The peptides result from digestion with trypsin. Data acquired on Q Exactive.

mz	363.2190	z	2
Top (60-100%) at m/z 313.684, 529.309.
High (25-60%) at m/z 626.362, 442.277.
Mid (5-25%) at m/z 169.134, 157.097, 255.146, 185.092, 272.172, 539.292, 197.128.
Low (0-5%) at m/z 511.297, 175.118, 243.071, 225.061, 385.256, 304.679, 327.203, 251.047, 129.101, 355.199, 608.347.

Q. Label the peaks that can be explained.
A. 175.118 y1; 272.172 y2; 385.256 y3; 442.277 y4; 529.309 y5; 626.362 y6; 313.684 y6(2+); 197.128 b2; 255.146 y2-NH3; 511.297 y5-H2O; 608.347 y6-H2O; 304.679 y6-H2O(2+); 169.134 a2; 157.097 internal PS-CO; 185.092 internal PS; 355.199 internal PSGL

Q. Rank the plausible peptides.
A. VPSGLPR
How sure: 0.99

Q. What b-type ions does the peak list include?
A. b2.